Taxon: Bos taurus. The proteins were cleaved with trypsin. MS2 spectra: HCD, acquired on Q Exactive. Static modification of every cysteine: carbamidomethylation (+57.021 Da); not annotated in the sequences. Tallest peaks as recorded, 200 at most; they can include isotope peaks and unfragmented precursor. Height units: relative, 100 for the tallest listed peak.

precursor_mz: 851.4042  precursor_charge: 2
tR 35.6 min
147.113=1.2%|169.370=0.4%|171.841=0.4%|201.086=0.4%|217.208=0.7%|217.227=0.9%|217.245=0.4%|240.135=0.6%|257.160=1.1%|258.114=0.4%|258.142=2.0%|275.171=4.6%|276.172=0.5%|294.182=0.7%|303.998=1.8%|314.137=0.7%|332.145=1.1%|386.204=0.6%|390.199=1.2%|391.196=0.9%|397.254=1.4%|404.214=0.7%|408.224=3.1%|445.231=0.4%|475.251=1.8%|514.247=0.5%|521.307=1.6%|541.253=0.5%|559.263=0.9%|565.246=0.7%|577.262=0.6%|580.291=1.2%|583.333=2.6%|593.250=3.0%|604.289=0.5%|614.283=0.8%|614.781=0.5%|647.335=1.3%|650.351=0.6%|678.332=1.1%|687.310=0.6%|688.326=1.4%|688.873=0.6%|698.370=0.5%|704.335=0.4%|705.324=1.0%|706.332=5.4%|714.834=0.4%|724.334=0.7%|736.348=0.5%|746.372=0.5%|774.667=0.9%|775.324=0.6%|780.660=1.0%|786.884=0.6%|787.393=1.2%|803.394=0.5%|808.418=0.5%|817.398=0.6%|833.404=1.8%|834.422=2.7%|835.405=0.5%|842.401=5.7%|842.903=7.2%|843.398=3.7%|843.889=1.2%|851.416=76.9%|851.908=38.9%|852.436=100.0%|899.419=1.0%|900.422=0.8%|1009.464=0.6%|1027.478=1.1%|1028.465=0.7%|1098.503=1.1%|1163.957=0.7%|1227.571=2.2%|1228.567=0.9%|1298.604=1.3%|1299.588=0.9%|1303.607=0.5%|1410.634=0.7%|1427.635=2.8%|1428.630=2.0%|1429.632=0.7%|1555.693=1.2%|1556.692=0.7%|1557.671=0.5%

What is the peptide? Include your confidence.
ENALDRAEQAEAEQK [very likely, 95%]

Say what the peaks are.
y1	147.11
int AE	201.09
y2-H2O	257.16
y2-NH3	258.14
y2	275.17
y2 13C	276.17
y3-H2O	386.20
y3	404.21
y4	475.25
b9(2+)	514.25
b10-NH3(2+)	541.25
y10(2+)	580.29
y5	604.29
b11(2+)	614.28
b11(2+) 13C	614.78
b13-H2O(2+)	705.32
y14(2+)	786.88
y7	803.39
prec-H2O(2+)	842.40
prec-NH3(2+)	842.90
prec-NH3(2+) 13C	843.40
b8	899.42
b8 13C	900.42
b9-H2O	1009.46
b9	1027.48
b10	1098.50
b11	1227.57
b11 13C	1228.57
b12	1298.60
b13-NH3	1410.63
b13	1427.64
b13 13C	1428.63
b13 13C2	1429.63
b14	1555.69
b14 13C	1556.69

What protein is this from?
Tropomyosin alpha-3 chain (TPM3, Q5KR47), residues 16 to 30.